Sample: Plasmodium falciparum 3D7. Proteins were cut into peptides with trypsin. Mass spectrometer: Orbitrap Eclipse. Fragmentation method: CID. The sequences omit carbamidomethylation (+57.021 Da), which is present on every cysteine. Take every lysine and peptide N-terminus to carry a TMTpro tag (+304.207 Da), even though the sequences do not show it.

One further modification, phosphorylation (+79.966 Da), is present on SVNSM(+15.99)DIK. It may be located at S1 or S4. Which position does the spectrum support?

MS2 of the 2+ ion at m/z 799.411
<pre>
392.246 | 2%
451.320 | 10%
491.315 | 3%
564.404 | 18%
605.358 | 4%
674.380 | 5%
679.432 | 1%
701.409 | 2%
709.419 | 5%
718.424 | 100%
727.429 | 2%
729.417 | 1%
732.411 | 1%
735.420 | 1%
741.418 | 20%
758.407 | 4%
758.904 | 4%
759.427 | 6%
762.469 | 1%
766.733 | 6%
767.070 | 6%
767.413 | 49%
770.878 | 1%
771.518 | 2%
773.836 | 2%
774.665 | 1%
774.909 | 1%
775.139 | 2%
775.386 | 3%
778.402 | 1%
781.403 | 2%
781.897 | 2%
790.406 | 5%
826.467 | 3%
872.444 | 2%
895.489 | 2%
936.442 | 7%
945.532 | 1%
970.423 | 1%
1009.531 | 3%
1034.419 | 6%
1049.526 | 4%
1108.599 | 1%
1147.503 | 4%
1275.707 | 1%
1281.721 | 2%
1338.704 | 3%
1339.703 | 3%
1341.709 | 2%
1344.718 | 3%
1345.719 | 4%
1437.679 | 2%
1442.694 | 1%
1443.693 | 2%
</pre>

The modification resides on S4; written in full, SVNS(+79.97)M(+15.99)DIK. S4, not S1, is consistent with b1 at 392.246, b2 at 491.315 and b3 at 605.358.

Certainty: 99%
Fragment annotation: [(392.246, "b1"), (451.320, "y1"), (491.315, "b2"), (564.404, "y2"), (605.358, "b3"), (674.380, "b4-H3PO4"), (679.432, "y3"), (762.469, "y4-CH4SO"), (767.413, "precursor-CH4SO++"), (790.406, "precursor-H2O++"), (826.467, "y4"), (895.489, "y5-H3PO4"), (936.442, "b6-H3PO4"), (970.423, "b6-CH4SO"), (1009.531, "y6-H3PO4"), (1034.419, "b6"), (1049.526, "b7-H3PO4"), (1108.599, "y7-H3PO4"), (1147.503, "b7")]